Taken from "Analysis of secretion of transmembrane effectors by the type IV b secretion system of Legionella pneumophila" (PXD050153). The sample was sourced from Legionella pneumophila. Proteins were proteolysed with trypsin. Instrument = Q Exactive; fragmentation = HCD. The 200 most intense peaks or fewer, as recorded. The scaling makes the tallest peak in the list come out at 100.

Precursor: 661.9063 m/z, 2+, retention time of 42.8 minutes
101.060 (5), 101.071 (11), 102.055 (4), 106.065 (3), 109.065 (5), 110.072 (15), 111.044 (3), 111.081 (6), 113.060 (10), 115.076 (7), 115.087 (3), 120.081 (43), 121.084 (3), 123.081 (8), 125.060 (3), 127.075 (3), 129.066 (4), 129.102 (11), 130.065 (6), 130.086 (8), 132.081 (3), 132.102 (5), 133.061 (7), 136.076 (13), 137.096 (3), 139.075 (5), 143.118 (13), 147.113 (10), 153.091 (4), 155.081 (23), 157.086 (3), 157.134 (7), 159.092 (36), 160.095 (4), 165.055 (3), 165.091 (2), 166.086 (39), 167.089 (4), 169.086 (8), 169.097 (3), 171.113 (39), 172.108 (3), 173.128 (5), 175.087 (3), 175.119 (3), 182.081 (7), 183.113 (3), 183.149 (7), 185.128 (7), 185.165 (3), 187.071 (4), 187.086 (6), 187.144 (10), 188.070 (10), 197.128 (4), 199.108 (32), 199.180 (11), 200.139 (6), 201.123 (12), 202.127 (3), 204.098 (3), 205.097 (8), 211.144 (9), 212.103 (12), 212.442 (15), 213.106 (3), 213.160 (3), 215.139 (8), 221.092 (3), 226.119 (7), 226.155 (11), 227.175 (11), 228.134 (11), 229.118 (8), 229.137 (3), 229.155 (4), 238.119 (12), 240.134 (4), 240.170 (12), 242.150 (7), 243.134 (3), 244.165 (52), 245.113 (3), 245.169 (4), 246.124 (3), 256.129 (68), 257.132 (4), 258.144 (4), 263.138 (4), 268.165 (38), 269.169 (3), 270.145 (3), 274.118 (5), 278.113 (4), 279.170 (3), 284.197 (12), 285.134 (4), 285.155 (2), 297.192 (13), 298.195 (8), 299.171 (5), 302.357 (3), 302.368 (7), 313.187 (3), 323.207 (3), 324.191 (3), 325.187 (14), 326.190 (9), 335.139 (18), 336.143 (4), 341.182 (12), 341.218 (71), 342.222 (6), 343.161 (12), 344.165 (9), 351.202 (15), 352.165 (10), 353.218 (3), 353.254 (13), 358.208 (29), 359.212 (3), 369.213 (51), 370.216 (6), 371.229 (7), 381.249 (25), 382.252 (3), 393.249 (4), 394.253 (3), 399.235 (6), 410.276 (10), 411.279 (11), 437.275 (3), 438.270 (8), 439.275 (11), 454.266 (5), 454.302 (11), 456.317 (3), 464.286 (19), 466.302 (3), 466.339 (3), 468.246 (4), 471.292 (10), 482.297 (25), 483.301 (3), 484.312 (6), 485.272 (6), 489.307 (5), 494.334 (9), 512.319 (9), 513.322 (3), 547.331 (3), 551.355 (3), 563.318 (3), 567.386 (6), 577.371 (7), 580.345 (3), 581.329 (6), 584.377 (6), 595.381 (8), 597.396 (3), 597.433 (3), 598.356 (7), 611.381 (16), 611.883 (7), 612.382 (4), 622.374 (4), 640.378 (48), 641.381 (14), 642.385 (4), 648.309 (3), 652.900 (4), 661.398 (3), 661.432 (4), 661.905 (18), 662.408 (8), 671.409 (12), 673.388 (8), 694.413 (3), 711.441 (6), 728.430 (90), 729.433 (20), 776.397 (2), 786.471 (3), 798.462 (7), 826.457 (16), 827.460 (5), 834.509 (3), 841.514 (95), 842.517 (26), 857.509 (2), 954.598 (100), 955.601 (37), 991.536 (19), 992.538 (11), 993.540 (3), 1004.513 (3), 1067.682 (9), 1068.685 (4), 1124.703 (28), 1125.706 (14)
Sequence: TPGIIIGSLLNPK (confidence 99%)
Formula: C61H107N15O17
Calculated monoisotopic mass: 1321.7969 Da
Precursor mass error: +0.8 ppm
Matched intensity: 58%
Bonds covered: 12 of 12
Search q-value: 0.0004
Residues the ladder does not order: none
Labelled peaks: y1-18 = 129.102, y1-17 = 130.086, y1 = 147.113, int PG = 155.081, a2 = 171.113, int SL-28 = 173.128, int SL-18 = 183.113, b2 = 199.108, int II-28 = 199.180, int SL = 201.123, int SL 13C = 202.127, int NP = 212.103, int NP 13C = 213.106, y2-18 = 226.155, int II = 227.175, a3 = 228.134, a3 13C = 229.137, b3-18 = 238.119, int IGS-18 = 240.134, y2 = 244.165, y2 13C = 245.169, b3 = 256.129, b3 13C = 257.132, int IGS = 258.144, int PGI = 268.165, int PGI 13C = 269.169, int GII = 284.197, int LNP = 325.187, y3-17 = 341.182, a4 = 341.218, a4 13C = 342.222, b4-18 = 351.202, y3 = 358.208, y3 13C = 359.212, b4 = 369.213, b4 13C = 370.216, int IIGS = 371.229, int PGII = 381.249, int PGII 13C = 382.252, int LLNP = 438.270, y4-17 = 454.266, a5 = 454.302, b5-18 = 464.286, y4 = 471.292, b5 = 482.297, b5 13C = 483.301, int PGIII = 494.334, int PGIIIG = 551.355, a6 = 567.386, b6-18 = 577.371, y5 = 584.377, b6 = 595.381, y12^2+ = 611.381, y12^2+ 13C = 611.883, y12^2+ 13C2 = 612.382, p-18^2+ = 652.900, p^2+ = 661.905, p^2+ 13C = 662.408, y6 = 671.409, y7 = 728.430, y7 13C = 729.433, b9-18 = 834.509, y8 = 841.514, y8 13C = 842.517, y9 = 954.598, y9 13C = 955.601, y10 = 1067.682, y10 13C = 1068.685, y11 = 1124.703, y11 13C = 1125.706